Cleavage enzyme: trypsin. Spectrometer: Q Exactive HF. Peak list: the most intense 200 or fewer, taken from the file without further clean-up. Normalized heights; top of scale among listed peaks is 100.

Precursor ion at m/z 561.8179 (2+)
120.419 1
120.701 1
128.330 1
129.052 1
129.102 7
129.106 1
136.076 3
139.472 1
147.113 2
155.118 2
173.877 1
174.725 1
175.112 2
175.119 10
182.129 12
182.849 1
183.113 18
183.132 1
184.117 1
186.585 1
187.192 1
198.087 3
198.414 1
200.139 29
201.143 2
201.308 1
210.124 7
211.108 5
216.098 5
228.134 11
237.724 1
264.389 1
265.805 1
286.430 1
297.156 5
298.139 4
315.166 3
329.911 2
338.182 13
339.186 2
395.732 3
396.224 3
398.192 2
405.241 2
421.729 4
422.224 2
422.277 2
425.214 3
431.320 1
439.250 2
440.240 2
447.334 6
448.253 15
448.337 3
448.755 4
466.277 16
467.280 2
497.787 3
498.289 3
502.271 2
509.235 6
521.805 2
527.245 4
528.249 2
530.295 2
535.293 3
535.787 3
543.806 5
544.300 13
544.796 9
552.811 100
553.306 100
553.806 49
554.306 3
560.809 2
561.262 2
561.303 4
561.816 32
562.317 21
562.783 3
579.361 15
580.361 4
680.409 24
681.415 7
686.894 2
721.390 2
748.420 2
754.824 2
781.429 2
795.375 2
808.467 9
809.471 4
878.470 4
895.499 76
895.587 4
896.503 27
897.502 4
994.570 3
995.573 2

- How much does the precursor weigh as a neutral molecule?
  It comes to 1121.621 Da, via (m/z − 1.00728) × 2.

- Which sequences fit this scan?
  QVSQTIKYR, 0.99

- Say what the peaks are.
  553.306 precursor-17^2; 552.811 precursor-18^2; 895.499 y7; 553.806 precursor-17^2 iso1; 561.816 precursor^2; 200.139 a2; 896.503 y7 iso1; 680.409 y5; 562.317 precursor^2 iso1; 466.277 y3; 448.253 y7^2; 579.361 y4; 338.182 y2; 228.134 b2; 175.119 y1; 808.467 y6; 210.124 b2-18; 681.415 y5 iso1; 216.098 int(SQ); 211.108 b2-17; 297.156 b3-18; 298.139 b3-17; 897.502 y7 iso2; 448.755 y7^2 iso1; 809.471 y6 iso1; 580.361 y4 iso1; 527.245 b5-17; 878.470 y7-17; 497.787 y8^2; 395.732 y6-18^2; 994.570 y8; 396.224 y6-17^2; 498.289 y8^2 iso1; 425.214 b4-18; 315.166 b3; 554.306 precursor-17^2 iso2; 198.087 int(SQ-18); 136.076 imm(Y); 339.186 y2 iso1; 995.573 y8 iso1; 528.249 b5-17 iso1; 467.280 y3 iso1; 439.250 y7-18^2; 201.143 a2 iso1